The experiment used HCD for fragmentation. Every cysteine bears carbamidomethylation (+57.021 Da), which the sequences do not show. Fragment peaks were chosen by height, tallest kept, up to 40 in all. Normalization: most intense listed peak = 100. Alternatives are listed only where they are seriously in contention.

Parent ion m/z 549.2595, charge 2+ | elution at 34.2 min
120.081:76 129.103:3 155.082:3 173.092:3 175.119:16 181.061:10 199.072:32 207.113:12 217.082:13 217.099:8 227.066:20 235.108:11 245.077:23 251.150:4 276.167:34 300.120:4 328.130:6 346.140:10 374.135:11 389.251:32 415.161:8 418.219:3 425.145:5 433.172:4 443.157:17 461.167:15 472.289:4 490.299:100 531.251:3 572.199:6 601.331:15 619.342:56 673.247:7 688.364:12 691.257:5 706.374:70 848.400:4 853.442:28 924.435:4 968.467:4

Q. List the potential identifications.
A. EDFSETLTR (near certain, 99%)

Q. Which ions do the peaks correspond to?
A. [(175.119, "y1+"), (276.167, "y2+"), (389.251, "y3+"), (490.299, "y4+"), (619.342, "y5+"), (706.374, "y6+"), (853.442, "y7+"), (968.467, "y8+"), (245.077, "b2+"), (472.289, "y4-H2O+"), (601.331, "y5-H2O+"), (688.364, "y6-H2O+"), (418.219, "y7-H2O++"), (227.066, "b2-H2O+"), (374.135, "b3-H2O+"), (461.167, "b4-H2O+"), (691.257, "b6-H2O+"), (217.082, "a2+"), (207.113, "int(FS-CO)"), (217.099, "int(FS-H2O)"), (235.108, "int(FS)"), (120.081, "immonium F")]

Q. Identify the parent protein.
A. Endoplasmic reticulum chaperone BiP (HSPA5, P11021), residues 316 to 324.